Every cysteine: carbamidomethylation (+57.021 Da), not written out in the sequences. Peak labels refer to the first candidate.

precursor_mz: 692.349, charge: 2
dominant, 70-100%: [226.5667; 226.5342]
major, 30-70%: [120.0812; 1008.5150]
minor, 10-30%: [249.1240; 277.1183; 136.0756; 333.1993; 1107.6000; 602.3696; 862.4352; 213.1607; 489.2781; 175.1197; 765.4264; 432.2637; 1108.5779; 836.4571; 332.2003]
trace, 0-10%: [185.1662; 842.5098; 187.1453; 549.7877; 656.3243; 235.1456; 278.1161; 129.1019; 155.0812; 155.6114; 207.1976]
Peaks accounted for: y1 +R (175.1197); y4 +AVS (432.2637); y5 +G (489.2781); y6 +L (602.3696); y7 +Y (765.4264); y8 +A (836.4571); y10 +GD (1008.5150); y11 +V (1107.6000); b2 +FE (277.1183); a2 (249.1240); F immonium (120.0812); Y immonium (136.0756)
Peptide: FEVGDAYLGAVSR
Chance of being right: 0.99
Alternative assignments: none
Modified residues: none | Cleavages seen: 8 of 12 | Protein match: Rab-GAP TBC domain-containing protein (FOMPIDRAFT_1023536, S8FRZ0) | Measured neutral mass: 1382.683 Da

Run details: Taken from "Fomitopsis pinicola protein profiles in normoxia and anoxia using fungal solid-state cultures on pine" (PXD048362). The sample originates from Fomitopsis pinicola. Proteins run briefly into SDS-PAGE, excised as a single band, trypsin digested; peptides analysed by LC-MS/MS on an Orbitrap (Q-Exactive HF / Exploris 480). Digestion was done with trypsin. Analysis was carried out on Orbitrap Exploris 480.